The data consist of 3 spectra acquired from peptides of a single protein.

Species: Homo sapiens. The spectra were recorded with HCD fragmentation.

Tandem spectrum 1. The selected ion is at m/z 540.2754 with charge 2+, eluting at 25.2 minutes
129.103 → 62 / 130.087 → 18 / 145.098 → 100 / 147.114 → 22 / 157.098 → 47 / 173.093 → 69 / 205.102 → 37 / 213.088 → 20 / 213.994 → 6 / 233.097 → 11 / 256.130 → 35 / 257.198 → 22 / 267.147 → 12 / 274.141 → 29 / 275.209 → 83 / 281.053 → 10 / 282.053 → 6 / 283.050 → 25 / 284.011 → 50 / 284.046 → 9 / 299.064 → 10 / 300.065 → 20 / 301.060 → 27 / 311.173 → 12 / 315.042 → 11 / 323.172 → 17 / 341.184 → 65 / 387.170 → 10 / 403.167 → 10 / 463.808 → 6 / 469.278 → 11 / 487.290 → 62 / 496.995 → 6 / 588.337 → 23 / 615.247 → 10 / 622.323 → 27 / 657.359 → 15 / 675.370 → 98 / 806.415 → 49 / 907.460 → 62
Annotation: y1 at 147.114 | y2 at 275.209 | y4 at 487.290 | y5 at 588.337 | y6 at 675.370 | y7 at 806.415 | y8 at 907.460 | b2 at 173.093 | b3 at 274.141 | y1-H2O at 129.103 | y1-NH3 at 130.087 | y2-H2O at 257.198 | y4-H2O at 469.278 | y6-H2O at 657.359 | b3-H2O at 256.130 | b4-H2O at 387.170 | a2 at 145.098 | internal-TM-CO at 205.102 | internal-PD at 213.088 | internal-TM at 233.097 | internal-PDK at 341.184
Ranking: {"TATMSTPDKK": "99%"}

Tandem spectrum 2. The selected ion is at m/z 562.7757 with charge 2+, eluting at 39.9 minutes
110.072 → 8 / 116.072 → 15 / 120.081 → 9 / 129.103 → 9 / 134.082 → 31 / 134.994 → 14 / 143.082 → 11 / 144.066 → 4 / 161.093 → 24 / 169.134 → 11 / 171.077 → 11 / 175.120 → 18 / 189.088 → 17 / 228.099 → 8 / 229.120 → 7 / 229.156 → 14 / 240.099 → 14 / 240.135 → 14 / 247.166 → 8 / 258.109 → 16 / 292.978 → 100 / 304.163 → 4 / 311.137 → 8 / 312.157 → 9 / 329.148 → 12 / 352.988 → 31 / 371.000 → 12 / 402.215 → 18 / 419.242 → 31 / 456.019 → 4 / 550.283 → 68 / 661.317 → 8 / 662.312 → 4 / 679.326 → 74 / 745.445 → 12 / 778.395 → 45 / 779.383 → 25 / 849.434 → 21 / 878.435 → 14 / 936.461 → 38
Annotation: y1 at 175.120 | y3 at 419.242 | y4 at 550.283 | y5 at 679.326 | y6 at 778.395 | y7 at 849.434 | y8 at 936.461 | b2 at 189.088 | y3-NH3 at 402.215 | y5-H2O at 661.317 | b2-H2O at 171.077 | b3-H2O at 258.109 | b4-H2O at 329.148 | a2 at 161.093 | internal-VE at 229.120 | imm. F at 120.081
Ranking: {"TSSAVEMPFR": "99%"}

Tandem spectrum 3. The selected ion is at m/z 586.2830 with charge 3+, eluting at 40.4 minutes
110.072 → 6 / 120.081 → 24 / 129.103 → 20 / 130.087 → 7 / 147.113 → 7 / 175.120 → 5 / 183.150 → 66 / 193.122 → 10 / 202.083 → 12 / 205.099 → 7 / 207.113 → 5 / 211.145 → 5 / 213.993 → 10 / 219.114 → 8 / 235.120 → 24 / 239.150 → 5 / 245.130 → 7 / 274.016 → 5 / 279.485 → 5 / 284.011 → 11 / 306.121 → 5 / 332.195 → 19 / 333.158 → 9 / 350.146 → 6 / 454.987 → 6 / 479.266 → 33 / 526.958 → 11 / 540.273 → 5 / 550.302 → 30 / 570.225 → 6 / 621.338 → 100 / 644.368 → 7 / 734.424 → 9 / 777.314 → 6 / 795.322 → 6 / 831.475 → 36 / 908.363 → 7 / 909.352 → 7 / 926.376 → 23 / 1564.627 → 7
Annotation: y1 at 147.113 | y3 at 332.195 | y4 at 479.266 | y5 at 550.302 | y6 at 621.338 | y7 at 734.424 | y8 at 831.475 | b2 at 202.083 | b8 at 926.376 | y1-H2O at 129.103 | y1-NH3 at 130.087 | b7-H2O at 777.314 | b8-H2O at 908.363 | b8-NH3 at 909.352 | internal-PI-CO at 183.150 | internal-FG at 205.099 | internal-PI at 211.145 | internal-AF at 219.114 | internal-PH at 235.120 | internal-FGQ at 333.158 | imm. H at 110.072 | imm. F at 120.081
Ranking: {"SNEPHETMPIAAFGQK": "99%"}

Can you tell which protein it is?
Protein lin-9 homolog (LIN9, Q5TKA1).

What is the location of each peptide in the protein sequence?
TSSAVEMPFR (47-56), TATMSTPDKK (91-100), SNEPHETMPIAAFGQK (273-288).

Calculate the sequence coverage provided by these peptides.
A total of 36 of 542 residues (7%).